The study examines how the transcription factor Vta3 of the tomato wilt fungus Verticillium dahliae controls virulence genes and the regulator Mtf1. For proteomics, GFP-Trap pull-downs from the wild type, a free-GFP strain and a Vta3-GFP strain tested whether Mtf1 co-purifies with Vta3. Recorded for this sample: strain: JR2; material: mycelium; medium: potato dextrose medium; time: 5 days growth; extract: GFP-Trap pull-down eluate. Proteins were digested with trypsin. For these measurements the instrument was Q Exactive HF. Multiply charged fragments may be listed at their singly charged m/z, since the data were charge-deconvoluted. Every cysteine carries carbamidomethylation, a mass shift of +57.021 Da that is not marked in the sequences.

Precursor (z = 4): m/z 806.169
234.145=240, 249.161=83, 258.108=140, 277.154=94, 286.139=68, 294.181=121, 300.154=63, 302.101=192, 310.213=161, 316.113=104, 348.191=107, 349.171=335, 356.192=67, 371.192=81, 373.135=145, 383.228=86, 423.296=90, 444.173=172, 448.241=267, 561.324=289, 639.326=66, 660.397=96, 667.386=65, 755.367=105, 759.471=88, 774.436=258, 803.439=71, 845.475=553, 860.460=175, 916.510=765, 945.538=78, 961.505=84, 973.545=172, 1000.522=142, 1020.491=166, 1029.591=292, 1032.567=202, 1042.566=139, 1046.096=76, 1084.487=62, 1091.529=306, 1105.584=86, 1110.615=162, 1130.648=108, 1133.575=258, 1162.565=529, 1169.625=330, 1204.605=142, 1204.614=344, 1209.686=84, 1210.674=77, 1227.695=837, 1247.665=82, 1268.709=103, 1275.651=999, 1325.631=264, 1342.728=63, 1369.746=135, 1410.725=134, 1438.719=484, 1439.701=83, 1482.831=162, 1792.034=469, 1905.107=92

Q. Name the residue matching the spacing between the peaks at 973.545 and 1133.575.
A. The difference is 160.030, which corresponds to cysteine (C) with carbamidomethylation, residue mass 160.031.

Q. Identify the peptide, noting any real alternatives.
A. IPVLGHADGLCAAYLAADADPTLAANVLVDSK, probability 99%

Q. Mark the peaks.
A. {"234.145": "y(2)", "249.161": "YL-CO internal", "258.108": "AAD internal", "277.154": "YL internal", "286.139": "DGL internal", "310.213": "b(3)", "348.191": "AYL internal", "349.171": "y(3)", "356.192": "AANV internal", "371.192": "LAAD internal", "373.135": "ADAD internal", "383.228": "PTLA internal", "423.296": "b(4)", "448.241": "y(4)", "561.324": "y(5)", "660.397": "y(6)", "774.436": "y(7)", "803.439": "b(8)", "845.475": "y(8)", "860.460": "b(9)", "916.510": "y(9)", "973.545": "b(10)", "1000.522": "y(20)-H2O++", "1029.591": "y(10)", "1105.584": "a(11)", "1130.648": "y(11)", "1133.575": "b(11)", "1204.614": "b(12)", "1209.686": "y(12)-H2O", "1210.674": "y(12)-NH3", "1227.695": "y(12)", "1247.665": "a(13)", "1275.651": "b(13)", "1342.728": "y(13)", "1410.725": "a(14)", "1438.719": "b(14)"}

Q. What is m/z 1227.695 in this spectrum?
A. m/z 1227.695, ion y(12), the last 12 residues (PTLAANVLVDSK), charge 1+.